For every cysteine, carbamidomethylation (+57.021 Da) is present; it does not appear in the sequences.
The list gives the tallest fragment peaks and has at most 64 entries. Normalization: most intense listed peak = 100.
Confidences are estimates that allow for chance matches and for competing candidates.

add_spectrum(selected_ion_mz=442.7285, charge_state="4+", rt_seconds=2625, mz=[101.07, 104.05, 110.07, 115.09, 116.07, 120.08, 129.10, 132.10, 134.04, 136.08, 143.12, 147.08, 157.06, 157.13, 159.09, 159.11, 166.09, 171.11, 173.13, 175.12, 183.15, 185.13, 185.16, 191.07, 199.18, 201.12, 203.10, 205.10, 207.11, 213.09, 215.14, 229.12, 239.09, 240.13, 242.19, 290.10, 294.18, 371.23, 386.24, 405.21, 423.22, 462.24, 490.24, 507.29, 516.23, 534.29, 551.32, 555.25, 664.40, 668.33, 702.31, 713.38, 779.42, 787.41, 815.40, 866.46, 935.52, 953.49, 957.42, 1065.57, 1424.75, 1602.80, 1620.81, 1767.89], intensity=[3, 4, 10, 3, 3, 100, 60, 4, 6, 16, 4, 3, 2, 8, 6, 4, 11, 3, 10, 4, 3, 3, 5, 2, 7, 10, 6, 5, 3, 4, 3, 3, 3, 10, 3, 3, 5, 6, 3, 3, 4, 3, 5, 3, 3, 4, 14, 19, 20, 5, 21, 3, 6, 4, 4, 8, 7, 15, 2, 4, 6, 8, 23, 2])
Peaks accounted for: 120.08 = Imm-F | 166.09 = y1 | 173.13 = int LS-CO | 201.12 = int LS | 205.10 = b2 | 213.09 = int PD | 229.12 = int DL | 242.19 = int IK | 290.10 = int SSD | 294.18 = y2 | 386.24 = int KEK | 405.21 = y3-H2O | 423.22 = y3 | 462.24 = a4 | 490.24 = b4 | 534.29 = y4-NH3 | 551.32 = y4 | 664.40 = y5 | 702.31 = b6 | 779.42 = y6 | 787.41 = a7 | 815.40 = b7 | 866.46 = y7 | 953.49 = y8 | 1602.80 = b14 | 1620.81 = y14 | 1767.89 = parent
Candidates:
1) FGREPDLSSDIKEKF | very high
Elemental formula: C79H122N20O26
Theoretical neutral mass: 1766.8839 Da
Precursor error: +0.6 ppm
Explained intensity: 55%
Taxon: Mus musculus
Neutral mass: 1766.885 Da
Order not fixed by the main ion series: R3-E4, P5-D6

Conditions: Sampled organism(s): Mus musculus. Sample conditions: extract: 80% acetonitrile supernatant, HLB solid phase extraction, reduced and alkylated peptides. Which protease was used? None; the peptides were measured undigested. Data acquired on Q Exactive.